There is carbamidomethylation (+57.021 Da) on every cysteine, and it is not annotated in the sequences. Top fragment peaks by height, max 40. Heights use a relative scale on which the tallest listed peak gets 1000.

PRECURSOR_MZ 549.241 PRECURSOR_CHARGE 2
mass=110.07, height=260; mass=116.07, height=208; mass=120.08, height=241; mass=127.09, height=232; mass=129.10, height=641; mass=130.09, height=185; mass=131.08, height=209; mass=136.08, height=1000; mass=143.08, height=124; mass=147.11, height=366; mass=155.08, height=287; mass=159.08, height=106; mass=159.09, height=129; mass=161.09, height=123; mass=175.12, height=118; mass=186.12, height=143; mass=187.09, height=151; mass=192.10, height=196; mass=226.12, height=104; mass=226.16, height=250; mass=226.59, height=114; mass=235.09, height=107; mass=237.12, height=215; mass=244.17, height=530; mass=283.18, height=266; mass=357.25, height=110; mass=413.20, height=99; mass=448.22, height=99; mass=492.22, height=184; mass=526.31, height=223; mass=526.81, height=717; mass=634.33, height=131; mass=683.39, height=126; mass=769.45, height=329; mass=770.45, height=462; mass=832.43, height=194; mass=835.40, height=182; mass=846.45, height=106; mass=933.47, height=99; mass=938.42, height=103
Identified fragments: 835.40 [y7] | 235.09 [a2] | 120.08 [imm. F]
Best match: MMEEASRPF (confidence 60%) / something else (confidence 40%)
Precursor neutral mass: 1096.467 Da

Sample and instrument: Origin (species): Arabidopsis thaliana. Experimental condition: strain: Col-0; genotype: wild type; treatment: 15N metabolic labelling. Digestion enzyme: trypsin. Fragmentation was carried out by HCD, with Orbitrap Exploris 240 as the instrument.